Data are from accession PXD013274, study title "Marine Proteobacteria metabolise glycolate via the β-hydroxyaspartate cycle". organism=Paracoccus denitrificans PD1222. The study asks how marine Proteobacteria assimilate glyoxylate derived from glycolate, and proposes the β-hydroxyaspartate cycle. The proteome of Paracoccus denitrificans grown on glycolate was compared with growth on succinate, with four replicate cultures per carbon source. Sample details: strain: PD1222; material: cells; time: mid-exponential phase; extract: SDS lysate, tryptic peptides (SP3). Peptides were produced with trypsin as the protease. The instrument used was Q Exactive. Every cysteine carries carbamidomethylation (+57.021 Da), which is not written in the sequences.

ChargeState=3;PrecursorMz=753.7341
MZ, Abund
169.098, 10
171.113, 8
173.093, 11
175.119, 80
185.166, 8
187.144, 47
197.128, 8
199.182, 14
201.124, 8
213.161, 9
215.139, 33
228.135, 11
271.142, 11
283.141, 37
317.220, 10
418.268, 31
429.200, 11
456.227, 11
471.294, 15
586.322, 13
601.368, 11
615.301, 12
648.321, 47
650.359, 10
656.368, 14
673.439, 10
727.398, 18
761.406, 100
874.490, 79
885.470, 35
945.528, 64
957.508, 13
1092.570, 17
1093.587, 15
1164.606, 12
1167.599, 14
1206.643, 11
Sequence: ADIEKVAGTPANFAIIDDTGLK
ID confidence: 99%
Calculated mass: 2258.1794 Da; Backbone bonds with an ion: 12 of 21; Source protein: Thioredoxin peroxidase (Pden_2756, A1B5P6)
Labelled peaks: 761.41 -> y7+; 874.49 -> y8+; 945.53 -> y9+; 648.32 -> y6+; 283.14 -> int PAN; 885.47 -> b9+; 418.27 -> y4+; 727.40 -> b7+; 656.37 -> b6+; 1167.60 -> b12+; 1206.64 -> y11+; 429.20 -> b4+; 228.14 -> int VAG; 169.10 -> int PA; 317.22 -> y3+; 201.12 -> y4-NH3++; 171.11 -> int VA